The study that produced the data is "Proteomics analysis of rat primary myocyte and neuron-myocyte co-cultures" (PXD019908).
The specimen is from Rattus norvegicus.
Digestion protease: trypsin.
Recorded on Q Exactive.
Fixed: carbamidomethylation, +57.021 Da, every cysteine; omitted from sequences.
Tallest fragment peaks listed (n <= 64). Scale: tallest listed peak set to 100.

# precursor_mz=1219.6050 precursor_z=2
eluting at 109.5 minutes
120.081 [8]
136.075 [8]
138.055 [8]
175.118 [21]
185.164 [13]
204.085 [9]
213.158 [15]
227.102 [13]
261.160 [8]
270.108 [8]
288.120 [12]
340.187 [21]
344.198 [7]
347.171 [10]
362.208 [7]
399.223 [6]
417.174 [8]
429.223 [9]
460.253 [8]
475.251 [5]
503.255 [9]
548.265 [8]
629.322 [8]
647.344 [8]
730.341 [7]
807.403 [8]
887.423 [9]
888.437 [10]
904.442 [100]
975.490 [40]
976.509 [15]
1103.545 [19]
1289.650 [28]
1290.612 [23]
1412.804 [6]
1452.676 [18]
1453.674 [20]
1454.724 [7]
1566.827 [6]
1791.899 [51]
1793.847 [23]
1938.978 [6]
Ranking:
1. LVADTFPELYWQAPPSYLGDR, 99%
Mods: none
Calculated monoisotopic mass: 2437.1954 Da
Share of listed intensity explained: 71%
Cleavages seen: 12 of 20
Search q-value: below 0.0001
Protein: Laminin subunit alpha-5 (Lama5, F1MAN8)
Taxon: Rattus norvegicus
Stretches of unproven order: L1-V2, A3-D4, T5-F6, P7-L9, P15-Y17, G19-D20
Fragment ions: 120.081 = immonium F | 136.075 = immonium Y | 175.118 = y(1) | 185.164 = a(2) | 213.158 = b(2) | 227.102 = internal PE | 270.108 = internal ADT-H2O | 288.120 = internal ADT | 340.187 = internal PEL | 347.171 = y(3) | 399.223 = b(4) | 460.253 = y(4) | 629.322 = b(6)-H2O | 647.344 = b(6) | 807.403 = y(7) | 887.423 = y(8)-NH3 | 904.442 = y(8) | 975.490 = y(9) | 1103.545 = y(10) | 1289.650 = y(11) | 1452.676 = y(12) | 1453.674 = y(12) 13C | 1791.899 = y(15)